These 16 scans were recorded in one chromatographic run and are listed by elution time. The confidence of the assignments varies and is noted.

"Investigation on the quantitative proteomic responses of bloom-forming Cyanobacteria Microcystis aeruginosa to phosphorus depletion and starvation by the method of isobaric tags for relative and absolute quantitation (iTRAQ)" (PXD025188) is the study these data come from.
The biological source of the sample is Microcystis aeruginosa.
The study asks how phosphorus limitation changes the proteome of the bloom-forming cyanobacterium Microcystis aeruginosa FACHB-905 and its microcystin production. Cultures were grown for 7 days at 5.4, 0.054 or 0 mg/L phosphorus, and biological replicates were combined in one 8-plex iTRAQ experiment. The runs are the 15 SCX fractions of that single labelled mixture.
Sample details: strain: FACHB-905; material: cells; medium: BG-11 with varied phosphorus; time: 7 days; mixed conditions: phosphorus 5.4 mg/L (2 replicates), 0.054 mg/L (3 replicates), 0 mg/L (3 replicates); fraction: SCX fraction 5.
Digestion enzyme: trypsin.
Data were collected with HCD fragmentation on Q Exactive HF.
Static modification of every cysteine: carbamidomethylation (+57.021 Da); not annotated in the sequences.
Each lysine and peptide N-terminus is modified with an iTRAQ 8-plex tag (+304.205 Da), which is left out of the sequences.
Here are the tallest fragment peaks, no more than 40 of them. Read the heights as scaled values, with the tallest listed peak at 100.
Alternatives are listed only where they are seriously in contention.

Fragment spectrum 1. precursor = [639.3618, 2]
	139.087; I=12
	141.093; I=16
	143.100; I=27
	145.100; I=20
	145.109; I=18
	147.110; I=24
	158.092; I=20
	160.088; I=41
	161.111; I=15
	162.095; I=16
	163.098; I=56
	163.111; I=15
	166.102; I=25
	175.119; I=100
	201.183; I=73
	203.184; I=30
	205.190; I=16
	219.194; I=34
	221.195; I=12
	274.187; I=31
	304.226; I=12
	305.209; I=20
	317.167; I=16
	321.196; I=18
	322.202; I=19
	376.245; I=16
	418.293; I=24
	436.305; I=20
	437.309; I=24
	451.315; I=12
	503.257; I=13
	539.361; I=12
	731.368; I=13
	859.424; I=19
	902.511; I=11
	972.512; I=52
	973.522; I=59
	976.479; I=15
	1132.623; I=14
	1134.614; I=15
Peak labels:
158.092,y1-NH3
175.119,y1
418.293,b1
503.257,y4
731.368,y6
859.424,y7
902.511,b5
First choice: LQVEQAER selected as M+1 (99%)

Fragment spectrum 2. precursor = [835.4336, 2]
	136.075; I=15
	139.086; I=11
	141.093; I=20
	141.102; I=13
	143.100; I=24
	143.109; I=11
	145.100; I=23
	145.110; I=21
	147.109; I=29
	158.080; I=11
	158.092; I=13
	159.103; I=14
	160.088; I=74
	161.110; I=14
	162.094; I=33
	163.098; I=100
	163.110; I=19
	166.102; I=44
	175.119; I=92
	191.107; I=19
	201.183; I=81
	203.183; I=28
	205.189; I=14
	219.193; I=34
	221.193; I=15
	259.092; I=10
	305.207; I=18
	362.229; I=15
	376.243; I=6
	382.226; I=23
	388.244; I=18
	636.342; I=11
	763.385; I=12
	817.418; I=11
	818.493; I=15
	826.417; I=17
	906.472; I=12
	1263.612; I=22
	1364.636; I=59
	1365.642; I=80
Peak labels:
158.092,y1-NH3
175.119,y1
636.342,y5
763.385,b5
817.418,y7-H2O
826.417,precursor-NH3 2+
906.472,y8
1263.612,y12
First choice: TGGNEAQATNFVR selected as M+1 (80%)

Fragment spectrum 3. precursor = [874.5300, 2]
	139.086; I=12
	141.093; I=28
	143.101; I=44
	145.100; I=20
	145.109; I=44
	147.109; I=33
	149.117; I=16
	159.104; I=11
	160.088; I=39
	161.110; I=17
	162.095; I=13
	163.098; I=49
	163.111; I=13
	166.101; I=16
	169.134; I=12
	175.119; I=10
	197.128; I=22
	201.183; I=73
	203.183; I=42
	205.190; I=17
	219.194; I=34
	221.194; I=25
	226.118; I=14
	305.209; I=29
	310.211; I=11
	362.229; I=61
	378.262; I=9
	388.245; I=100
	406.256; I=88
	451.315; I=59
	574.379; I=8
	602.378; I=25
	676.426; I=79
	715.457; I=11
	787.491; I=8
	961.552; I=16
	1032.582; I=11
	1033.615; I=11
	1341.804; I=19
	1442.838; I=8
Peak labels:
305.209,intact tag
310.211,int. PVI
378.262,a1
406.256,b1
451.315,y1
574.379,a3
602.378,b3
676.426,y3
715.457,b4
961.552,y6
1032.582,y7
1341.804,y10
First choice: TPVIASPTPQK selected as M+1 (99%)

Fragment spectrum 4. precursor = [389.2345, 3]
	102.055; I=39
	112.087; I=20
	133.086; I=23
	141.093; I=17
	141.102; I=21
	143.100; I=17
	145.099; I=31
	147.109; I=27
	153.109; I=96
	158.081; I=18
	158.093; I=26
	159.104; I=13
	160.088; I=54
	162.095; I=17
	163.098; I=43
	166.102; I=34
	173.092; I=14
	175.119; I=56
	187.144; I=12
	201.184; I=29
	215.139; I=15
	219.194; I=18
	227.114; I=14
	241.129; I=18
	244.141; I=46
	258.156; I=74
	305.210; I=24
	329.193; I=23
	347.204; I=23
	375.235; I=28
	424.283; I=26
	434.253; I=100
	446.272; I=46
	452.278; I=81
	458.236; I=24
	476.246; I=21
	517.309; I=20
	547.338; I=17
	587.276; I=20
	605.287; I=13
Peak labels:
102.055,Imm-E
112.087,Imm-R-NH3
158.093,y1-NH3
175.119,y1
244.141,y2-H2O
305.210,intact tag
375.235,y3
434.253,b1
446.272,y4
517.309,y5
547.338,b2
First choice: ELTAALSR selected as M+1 (99%)

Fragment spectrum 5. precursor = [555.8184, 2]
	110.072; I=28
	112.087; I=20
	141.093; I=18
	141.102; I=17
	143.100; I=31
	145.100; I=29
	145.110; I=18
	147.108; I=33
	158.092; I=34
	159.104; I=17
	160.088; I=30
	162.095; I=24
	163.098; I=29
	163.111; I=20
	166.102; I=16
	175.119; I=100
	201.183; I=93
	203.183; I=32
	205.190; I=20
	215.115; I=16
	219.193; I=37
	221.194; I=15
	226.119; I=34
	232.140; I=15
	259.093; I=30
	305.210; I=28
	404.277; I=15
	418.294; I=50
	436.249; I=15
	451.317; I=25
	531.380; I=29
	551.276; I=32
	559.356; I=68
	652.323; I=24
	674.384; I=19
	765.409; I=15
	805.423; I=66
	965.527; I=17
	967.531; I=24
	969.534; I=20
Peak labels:
112.087,Imm-R-NH3
158.092,y1-NH3
175.119,y1
215.115,y2-NH3
232.140,y2
305.210,intact tag
436.249,b1
551.276,b2
559.356,y5
652.323,b3
674.384,y6
765.409,b4
First choice: MDTIIGR selected as M+1 (99%)

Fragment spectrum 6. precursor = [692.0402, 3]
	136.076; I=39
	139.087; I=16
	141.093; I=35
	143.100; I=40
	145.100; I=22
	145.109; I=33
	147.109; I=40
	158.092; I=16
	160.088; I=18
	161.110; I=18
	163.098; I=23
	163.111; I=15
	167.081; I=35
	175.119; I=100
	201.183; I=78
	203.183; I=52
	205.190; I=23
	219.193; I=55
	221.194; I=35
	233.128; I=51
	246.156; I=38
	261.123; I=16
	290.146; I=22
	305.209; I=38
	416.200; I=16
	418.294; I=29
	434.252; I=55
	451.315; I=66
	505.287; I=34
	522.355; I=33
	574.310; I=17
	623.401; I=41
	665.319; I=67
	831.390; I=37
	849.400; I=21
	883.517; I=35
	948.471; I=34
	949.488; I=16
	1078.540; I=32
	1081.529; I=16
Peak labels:
136.076,Imm-Y
305.209,intact tag
434.252,b1
451.315,y1
505.287,b2
522.355,y2
623.401,y3
665.319,b3
831.390,b5-H2O
849.400,b5
883.517,y5
948.471,b6
First choice: EACPSVLEPYTAK selected as M+1 (99%)

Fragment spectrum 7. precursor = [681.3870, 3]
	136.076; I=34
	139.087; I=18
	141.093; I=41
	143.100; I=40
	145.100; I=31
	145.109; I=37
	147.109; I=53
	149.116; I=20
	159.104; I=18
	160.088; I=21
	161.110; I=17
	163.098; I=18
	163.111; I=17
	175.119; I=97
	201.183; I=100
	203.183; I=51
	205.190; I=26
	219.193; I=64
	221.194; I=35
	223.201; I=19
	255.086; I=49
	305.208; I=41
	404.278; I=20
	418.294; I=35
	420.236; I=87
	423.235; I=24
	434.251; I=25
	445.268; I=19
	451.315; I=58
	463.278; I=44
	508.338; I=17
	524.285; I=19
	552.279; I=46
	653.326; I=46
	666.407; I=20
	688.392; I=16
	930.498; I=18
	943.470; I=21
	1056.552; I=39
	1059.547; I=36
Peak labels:
445.268,b2-H2O
451.315,y1
463.278,b2
666.407,y3
First choice: GTPPLN(+0.98)TEFLSQK selected as M+1 (20%) / GTPPLNTEFLSQK selected as M+2 (5%)

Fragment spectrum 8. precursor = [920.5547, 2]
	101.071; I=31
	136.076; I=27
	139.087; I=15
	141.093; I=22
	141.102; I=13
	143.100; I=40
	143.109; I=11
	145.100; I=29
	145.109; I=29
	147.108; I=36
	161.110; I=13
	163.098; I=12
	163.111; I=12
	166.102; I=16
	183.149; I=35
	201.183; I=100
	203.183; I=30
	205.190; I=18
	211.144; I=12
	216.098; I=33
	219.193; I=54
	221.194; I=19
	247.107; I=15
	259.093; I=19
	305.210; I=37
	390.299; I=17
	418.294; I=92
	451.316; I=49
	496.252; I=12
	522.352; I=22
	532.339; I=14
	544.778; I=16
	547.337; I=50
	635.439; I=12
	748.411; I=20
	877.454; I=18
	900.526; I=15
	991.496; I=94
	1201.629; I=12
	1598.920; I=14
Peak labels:
136.076,Imm-Y
305.210,intact tag
390.299,a1
418.294,b1
451.316,y1
522.352,y2
547.337,b2
635.439,y3
First choice: IQ(+0.98)PYEGIVIAK (99%)

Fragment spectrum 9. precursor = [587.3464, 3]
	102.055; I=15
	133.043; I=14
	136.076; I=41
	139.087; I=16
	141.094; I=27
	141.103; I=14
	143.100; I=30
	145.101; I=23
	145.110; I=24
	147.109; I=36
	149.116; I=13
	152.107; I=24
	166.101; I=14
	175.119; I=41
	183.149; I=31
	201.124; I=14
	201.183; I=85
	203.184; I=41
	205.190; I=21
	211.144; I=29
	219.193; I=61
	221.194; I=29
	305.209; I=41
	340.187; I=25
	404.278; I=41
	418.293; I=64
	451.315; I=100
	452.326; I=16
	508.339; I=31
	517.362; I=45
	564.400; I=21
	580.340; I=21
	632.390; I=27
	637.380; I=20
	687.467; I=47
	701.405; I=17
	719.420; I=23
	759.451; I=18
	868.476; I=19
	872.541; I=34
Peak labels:
133.043,Imm-C(cam)
305.209,intact tag
418.293,b1
451.315,y1
517.362,b2
564.400,y2
632.390,b3
701.405,b4-H2O
719.420,b4
First choice: LVDSLTTCLK selected as M+2 (99%)

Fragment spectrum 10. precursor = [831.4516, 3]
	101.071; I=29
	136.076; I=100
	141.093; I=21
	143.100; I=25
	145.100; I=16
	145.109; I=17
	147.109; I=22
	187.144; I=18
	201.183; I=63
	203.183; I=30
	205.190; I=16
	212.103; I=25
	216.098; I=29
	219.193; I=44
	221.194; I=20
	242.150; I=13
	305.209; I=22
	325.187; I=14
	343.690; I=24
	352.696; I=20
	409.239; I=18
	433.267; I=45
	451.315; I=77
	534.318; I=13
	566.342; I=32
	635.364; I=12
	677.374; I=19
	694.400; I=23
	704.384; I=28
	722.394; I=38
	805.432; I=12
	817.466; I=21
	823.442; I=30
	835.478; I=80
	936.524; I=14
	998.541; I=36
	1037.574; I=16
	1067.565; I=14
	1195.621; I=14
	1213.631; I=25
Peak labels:
101.071,Imm-Q
136.076,Imm-Y
216.098,int. SQ
242.150,int. QI
305.209,intact tag
433.267,b1
451.315,y1
534.318,b2
566.342,y2
635.364,b3
677.374,y3-NH3
694.400,y3
704.384,b4-H2O
722.394,b4
805.432,y4-H2O
817.466,b5-H2O
823.442,y4
835.478,b5
936.524,y5
998.541,b6
1037.574,y6
1067.565,b7-H2O
1195.621,b8-H2O
1213.631,b8
First choice: QTTSLYSQIQTLEQDK selected as M+1 (99%)

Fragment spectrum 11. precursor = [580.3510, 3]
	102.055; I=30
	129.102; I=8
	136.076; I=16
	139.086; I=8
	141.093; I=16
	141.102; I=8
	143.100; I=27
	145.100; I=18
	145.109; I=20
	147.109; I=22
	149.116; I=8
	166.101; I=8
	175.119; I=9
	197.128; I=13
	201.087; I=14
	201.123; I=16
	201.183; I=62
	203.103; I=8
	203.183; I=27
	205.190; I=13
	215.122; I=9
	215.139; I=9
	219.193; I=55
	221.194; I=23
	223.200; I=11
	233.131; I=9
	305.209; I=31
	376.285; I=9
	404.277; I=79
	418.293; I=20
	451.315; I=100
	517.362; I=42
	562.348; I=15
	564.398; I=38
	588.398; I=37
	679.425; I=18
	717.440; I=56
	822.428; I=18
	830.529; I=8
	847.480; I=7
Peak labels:
102.055,Imm-E
197.128,int. LT-H2O
201.087,int. AE
215.139,int. LT
305.209,intact tag
376.285,a1
404.277,b1
451.315,y1
517.362,b2
564.398,y2
588.398,b3
679.425,y3
717.440,b4
830.529,b5
First choice: VIAELTEN(+0.98)LK (99%)

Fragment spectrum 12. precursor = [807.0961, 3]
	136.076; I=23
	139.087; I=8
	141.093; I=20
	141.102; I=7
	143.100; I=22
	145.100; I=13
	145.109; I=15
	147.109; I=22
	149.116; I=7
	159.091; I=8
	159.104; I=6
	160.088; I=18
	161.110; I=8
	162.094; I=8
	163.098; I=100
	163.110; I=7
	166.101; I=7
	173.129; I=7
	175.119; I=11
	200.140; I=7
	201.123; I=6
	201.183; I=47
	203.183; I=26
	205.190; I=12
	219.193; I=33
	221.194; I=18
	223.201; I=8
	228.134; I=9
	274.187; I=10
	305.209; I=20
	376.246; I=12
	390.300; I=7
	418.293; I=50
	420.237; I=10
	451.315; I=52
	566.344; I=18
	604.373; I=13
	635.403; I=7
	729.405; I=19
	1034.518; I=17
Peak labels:
136.076,Imm-Y
159.091,Imm-W
305.209,intact tag
390.300,a1
418.293,b1
451.315,y1
566.344,y2
604.373,b2
729.405,y3
1034.518,b6
First choice: LWSNNDLDSLNLYDK selected as M+1 (90%)

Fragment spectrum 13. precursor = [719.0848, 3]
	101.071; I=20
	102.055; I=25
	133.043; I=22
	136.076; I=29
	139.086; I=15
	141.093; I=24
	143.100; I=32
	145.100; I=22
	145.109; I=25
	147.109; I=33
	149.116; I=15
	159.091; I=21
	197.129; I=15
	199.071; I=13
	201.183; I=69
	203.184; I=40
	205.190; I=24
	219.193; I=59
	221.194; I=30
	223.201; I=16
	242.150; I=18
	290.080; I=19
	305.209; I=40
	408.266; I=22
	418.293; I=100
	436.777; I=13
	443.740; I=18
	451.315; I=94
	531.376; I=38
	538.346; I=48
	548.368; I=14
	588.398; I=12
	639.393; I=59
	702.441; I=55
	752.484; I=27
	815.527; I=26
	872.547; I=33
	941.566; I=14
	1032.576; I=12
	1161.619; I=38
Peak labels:
101.071,Imm-Q
102.055,Imm-E
133.043,Imm-C(cam)
242.150,int. LQ
290.080,int. CE
305.209,intact tag
418.293,b1
451.315,y1
531.376,b2
538.346,y2
588.398,b3
639.393,y3
702.441,b4
752.484,y4
815.527,b5
872.547,b6
1032.576,b7
1161.619,b8
First choice: ILGNLGCELQLTSK selected as M+1 (99%)

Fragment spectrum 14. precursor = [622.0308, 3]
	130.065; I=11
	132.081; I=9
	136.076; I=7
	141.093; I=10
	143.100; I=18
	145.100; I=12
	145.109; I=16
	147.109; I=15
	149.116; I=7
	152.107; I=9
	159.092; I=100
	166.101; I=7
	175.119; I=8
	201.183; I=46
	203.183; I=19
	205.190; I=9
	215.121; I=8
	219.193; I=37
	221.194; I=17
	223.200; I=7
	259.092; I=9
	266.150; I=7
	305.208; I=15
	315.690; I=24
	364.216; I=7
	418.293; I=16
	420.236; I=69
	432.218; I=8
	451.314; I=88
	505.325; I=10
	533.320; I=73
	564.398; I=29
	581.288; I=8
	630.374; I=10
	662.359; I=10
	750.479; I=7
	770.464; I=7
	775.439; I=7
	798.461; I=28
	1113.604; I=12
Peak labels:
159.092,Imm-W
266.150,int. PPA
305.208,intact tag
420.236,b1
451.314,y1
505.325,a2
533.320,b2
564.398,y2
581.288,int. PPAISD
630.374,b3
750.479,y3
770.464,a5
798.461,b5
1113.604,b8
First choice: DLPPAISDWLK selected as M+1 (99%)

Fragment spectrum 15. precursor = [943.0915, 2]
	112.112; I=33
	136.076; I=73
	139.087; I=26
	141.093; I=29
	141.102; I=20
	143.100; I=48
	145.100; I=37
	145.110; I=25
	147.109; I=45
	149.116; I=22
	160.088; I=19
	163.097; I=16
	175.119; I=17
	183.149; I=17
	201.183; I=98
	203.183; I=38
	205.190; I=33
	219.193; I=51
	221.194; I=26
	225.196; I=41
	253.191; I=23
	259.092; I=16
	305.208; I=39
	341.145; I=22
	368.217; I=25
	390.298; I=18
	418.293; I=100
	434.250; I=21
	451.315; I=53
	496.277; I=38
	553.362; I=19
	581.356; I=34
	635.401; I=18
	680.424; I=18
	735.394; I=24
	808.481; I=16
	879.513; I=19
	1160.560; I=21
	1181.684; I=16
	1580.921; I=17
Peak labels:
136.076,Imm-Y
305.208,intact tag
390.298,a1
418.293,b1
451.315,y1
553.362,a2
581.356,b2
680.424,b3
808.481,b4
879.513,b5
First choice: LYVQALSLLQK selected as M+1 (98%)

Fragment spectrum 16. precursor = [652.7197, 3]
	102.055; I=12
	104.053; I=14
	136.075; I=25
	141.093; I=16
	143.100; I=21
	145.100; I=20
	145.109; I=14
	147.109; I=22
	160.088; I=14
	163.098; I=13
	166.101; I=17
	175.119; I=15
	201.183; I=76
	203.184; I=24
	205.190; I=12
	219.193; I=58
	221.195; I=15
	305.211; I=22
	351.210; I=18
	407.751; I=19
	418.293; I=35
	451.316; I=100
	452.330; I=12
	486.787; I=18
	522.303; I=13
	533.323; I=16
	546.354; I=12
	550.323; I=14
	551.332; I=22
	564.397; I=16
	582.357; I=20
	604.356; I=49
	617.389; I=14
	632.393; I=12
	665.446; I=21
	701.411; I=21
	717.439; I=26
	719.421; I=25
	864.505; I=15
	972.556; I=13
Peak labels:
104.053,Imm-M
305.211,intact tag
418.293,b1
451.316,y1
533.323,b2
582.357,y2
632.393,b3
701.411,b4-H2O
719.421,b4
972.556,b7-H2O
First choice: LDVSIASAVAAAMK selected as M+1 (85%)